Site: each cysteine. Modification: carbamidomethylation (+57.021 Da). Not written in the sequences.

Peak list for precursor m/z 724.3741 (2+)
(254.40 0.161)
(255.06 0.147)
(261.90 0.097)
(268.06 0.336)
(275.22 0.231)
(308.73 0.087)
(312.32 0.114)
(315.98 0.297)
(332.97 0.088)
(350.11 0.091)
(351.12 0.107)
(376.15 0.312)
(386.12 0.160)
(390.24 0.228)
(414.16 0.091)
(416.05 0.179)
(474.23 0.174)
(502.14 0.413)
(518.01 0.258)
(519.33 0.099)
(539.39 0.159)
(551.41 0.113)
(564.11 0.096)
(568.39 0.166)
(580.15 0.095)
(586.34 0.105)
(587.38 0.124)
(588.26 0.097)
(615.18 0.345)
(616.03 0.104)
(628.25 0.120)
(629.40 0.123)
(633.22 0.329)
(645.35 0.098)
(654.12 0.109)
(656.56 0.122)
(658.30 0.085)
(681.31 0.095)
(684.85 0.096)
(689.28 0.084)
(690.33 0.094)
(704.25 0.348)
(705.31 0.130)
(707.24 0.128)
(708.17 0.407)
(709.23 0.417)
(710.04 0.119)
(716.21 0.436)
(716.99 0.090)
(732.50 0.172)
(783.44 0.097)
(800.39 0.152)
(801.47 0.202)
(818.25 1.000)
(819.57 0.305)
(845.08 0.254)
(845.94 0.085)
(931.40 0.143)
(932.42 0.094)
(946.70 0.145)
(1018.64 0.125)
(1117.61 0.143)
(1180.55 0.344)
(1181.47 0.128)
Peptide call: (pyro)-QRYATLSGTNTPR
Estimated confidence: high, 99%
Also possible: none found
Chemical formula: C61H98N20O21; Theoretical neutral mass: 1446.7215 Da; Precursor mass error: +8.4 ppm; Intensity explained: 18%; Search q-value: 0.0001; Protein's organism: Escherichia coli; Order not fixed by the main ion series: Q1-R2, Y3-A4, T5-L6, G8-R13
Labelled peaks: y2-NH3 255.06; b2 268.06; b3-NH3 414.16; b4 502.14; y6-NH3 or b12-H2O^2+ 628.25; y6 645.35; b6 716.21; y11 1180.55; y11 M+1 1181.47

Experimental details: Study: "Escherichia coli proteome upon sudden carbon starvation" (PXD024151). Sample source (organism): Escherichia coli. Cleavage enzyme: trypsin. Measured on LTQ Orbitrap Elite (CID). The fragment scans are low resolution (about ±0.5 m/z).